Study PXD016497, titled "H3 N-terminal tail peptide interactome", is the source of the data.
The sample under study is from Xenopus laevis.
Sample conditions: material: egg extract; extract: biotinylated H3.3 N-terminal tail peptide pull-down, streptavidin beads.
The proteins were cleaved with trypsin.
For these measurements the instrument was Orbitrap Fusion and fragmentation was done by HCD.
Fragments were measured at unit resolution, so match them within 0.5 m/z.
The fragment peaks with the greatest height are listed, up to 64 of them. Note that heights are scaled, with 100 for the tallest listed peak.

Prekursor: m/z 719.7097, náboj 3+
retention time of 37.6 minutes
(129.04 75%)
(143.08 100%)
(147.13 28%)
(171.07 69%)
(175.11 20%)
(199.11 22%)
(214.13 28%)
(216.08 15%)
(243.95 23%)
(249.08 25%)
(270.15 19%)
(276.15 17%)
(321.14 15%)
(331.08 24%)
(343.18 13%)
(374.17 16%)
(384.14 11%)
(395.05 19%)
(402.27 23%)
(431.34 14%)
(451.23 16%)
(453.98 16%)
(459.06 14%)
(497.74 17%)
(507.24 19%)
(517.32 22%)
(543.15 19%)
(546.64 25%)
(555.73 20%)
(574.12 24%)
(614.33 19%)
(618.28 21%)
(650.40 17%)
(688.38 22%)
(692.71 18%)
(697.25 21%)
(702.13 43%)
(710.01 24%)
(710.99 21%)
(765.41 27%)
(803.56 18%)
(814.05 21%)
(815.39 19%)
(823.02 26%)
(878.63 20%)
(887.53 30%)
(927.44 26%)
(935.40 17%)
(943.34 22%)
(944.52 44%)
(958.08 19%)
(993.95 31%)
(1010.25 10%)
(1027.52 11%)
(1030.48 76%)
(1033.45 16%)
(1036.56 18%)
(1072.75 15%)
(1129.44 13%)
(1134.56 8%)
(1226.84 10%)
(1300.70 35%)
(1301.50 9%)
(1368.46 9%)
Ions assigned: 129.04 = y1-18, 143.08 = a2, 147.13 = y1, 171.07 = b2, 270.15 = b3, 374.17 = y3, 384.14 = b4, 574.12 = y5, 702.13 = y6, 765.41 = y14^2, 815.39 = y7, 823.02 = y15^2, 887.53 = y16^2, 943.34 = y8, 944.52 = y17^2, 993.95 = y18^2, 1030.48 = y9, 1129.44 = y10, 1300.70 = y12, 1301.50 = y12 isotope
Leading candidate: AVVNEDTQGNVSQLQAEVKK
Assignment confidence: secure, 99%
Mods: none
Calculated mass: 2156.1073 Da